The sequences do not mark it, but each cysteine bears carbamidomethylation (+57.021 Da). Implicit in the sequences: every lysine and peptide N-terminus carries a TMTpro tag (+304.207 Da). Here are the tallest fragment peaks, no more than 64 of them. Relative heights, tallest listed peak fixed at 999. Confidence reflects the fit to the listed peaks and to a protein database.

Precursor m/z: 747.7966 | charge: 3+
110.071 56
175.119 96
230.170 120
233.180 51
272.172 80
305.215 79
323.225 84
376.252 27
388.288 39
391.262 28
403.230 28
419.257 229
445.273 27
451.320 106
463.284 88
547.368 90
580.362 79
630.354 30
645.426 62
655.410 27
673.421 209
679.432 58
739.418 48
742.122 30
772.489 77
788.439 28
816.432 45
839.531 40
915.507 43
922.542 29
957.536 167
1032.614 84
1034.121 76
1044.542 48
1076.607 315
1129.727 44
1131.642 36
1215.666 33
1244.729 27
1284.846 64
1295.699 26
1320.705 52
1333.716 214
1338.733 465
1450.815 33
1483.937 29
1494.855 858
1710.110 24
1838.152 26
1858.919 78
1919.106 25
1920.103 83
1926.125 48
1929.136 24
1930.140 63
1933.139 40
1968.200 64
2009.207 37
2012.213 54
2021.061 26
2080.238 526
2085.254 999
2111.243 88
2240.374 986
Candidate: KKN(deam)AQLLEEVR, probability 0.60; something unlisted, probability 0.40
Precursor neutral mass: 2240.368 Da
Labelled peaks:
* 175.119 = y1+
* 305.215 = whole tag
* 403.230 = y3+
* 742.122 = parent-NH3+++
* 957.536 = y8+
* 1284.846 = b3+
* 1483.937 = b5+
* 1710.110 = b7+
* 1968.200 = b9+

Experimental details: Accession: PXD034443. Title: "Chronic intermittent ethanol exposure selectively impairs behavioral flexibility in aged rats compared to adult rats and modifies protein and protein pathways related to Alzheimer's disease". Organism(s): Rattus norvegicus. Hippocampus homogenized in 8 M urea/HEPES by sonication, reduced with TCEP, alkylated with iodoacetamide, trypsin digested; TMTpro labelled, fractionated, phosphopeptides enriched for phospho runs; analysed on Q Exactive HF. Sample conditions: material: hippocampus; time: young adult (8 weeks old at start); tmt mix: ethanol gavage and water gavage rats; fraction: 9. Peptides were produced with trypsin as the protease. Instrument for these spectra: Q Exactive HF.